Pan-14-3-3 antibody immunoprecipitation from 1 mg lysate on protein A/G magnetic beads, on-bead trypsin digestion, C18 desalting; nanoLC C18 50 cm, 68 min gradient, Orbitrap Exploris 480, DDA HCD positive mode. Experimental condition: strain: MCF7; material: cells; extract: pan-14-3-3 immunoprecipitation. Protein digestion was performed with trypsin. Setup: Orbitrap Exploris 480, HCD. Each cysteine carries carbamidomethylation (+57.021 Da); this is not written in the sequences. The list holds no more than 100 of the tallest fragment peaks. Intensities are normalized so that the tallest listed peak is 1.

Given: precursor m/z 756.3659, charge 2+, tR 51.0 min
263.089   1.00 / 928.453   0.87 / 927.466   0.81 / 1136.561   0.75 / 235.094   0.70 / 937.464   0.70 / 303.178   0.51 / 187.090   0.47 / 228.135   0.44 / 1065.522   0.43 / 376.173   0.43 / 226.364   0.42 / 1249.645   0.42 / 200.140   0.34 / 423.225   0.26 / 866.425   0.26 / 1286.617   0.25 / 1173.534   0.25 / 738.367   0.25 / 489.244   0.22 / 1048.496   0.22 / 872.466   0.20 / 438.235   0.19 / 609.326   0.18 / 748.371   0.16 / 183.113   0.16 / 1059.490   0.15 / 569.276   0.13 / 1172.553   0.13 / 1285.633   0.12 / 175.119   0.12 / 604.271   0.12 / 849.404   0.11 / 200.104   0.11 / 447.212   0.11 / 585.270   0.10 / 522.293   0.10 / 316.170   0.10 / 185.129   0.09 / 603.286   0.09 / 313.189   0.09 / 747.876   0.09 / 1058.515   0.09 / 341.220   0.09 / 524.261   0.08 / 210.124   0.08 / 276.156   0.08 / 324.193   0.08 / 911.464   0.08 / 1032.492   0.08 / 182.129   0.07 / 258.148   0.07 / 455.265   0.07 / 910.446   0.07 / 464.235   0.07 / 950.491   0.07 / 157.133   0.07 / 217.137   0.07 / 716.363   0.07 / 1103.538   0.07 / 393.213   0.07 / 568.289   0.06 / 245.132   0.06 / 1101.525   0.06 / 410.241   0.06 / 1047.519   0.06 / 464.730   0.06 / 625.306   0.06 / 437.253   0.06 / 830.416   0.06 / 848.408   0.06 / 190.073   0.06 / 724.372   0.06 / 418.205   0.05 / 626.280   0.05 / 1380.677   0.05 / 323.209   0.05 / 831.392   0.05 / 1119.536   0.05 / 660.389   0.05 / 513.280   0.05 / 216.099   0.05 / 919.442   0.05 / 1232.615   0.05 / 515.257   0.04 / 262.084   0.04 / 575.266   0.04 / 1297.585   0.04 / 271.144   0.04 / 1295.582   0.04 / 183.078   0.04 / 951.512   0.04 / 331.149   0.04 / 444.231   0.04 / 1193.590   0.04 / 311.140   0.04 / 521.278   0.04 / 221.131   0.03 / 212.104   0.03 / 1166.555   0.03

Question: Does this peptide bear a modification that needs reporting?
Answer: None to report.

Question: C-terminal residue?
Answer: Lysine [K].

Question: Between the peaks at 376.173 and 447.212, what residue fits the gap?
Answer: Gap of 71.039 observed, consistent with residue mass 71.037 for alanine (A).

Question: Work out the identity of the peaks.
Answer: int(LA-CO) (157.13) | int(LA) (185.13) | int(AQ) (200.10) | int(ML-CO) (217.14) | a2 (235.09) | int(ML) (245.13) | y2-H2O (258.15) | b2 (263.09) | y2 (276.16) | int(LAQ) (313.19) | int(MLA) (316.17) | b3 (376.17) | y3 (423.23) | int(MLAQ) (444.23) | b4 (447.21) | y4 (522.29) | y9-H2O++ (524.26) | b5 (575.27) | y5 (609.33) | y6 (738.37) | y7-H2O (848.41) | y7-NH3 (849.40) | y7 (866.43) | y8 (937.46) | y9-H2O (1047.52) | y9-NH3 (1048.50) | y9 (1065.52) | y10-NH3 (1119.54) | y10 (1136.56) | y11-NH3 (1232.62) | y11 (1249.65) | y12 (1380.68)

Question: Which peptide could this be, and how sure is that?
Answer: MMLAQAQESVFEK (confidence 99%)